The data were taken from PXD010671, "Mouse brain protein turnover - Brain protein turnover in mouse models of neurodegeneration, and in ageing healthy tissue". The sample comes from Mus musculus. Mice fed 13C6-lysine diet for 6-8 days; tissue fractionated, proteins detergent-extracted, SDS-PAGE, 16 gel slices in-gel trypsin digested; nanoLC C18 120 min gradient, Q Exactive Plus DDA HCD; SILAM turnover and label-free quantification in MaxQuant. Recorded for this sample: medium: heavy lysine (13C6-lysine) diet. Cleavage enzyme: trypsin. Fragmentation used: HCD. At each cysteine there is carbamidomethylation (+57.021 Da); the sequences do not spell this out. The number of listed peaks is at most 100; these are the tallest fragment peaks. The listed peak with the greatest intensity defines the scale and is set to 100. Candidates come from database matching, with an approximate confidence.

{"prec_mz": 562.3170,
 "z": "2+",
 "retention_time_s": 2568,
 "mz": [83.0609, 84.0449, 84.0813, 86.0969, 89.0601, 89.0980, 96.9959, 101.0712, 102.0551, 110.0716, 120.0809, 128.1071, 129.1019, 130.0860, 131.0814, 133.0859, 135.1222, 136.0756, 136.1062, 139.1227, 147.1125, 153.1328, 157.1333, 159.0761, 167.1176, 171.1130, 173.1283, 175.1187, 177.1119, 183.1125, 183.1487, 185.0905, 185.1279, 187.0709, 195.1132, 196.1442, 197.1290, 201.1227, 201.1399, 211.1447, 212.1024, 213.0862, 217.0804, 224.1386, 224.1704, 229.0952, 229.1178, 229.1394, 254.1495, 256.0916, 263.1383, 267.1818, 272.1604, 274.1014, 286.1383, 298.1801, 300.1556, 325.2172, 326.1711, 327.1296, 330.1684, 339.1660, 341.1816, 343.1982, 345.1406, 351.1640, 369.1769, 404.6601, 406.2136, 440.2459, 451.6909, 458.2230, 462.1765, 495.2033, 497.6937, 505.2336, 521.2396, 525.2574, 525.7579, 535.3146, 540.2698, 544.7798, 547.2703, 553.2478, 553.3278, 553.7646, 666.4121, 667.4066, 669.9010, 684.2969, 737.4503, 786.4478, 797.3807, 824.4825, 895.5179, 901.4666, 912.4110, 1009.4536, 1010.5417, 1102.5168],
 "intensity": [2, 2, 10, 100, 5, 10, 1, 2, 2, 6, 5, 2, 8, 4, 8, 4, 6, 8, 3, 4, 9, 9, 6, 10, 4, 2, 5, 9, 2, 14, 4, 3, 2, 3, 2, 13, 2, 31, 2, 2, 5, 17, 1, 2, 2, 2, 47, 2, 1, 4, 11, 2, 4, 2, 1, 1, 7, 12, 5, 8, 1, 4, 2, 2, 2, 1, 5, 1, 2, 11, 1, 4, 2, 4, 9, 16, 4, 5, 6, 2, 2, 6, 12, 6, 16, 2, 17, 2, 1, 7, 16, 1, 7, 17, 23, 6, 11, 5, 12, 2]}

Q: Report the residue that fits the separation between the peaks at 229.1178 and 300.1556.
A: A residue mass of 71.0371, that of alanine (A), matches the observed gap of 71.0378.

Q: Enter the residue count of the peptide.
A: Residues: 11.

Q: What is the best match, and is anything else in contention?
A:
#1 LDASAILDTAK[+6.0201]: confident

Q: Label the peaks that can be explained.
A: 153.1328 is y1, 224.1704 is y2, 325.2172 is y3, 440.2459 is y4, 553.3278 is y5, 666.4121 is y6, 737.4503 is y7, 824.4825 is y8, 895.5179 is y9, 1010.5417 is y10, 229.1178 is b2, 300.1556 is b3, 458.2230 is b5, 135.1222 is y1-H2O, 136.1062 is y1-NH3, 535.3146 is y5-H2O, 369.1769 is b4-H2O, 201.1227 is a2, 272.1604 is a3, 131.0814 is internal AS-CO, 157.1333 is internal AI-CO, 159.0761 is internal AS, 185.1279 is internal AI, 187.0709 is internal DA, 217.0804 is internal DT, 256.0916 is internal DAS-H2O, 274.1014 is internal DAS, 330.1684 is internal LDT, 343.1982 is internal ASAI, 345.1406 is internal DASA, 86.0969 is L/I immonium

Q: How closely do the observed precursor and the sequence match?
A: Error -3.0 ppm vs. calculated m/z 562.3187.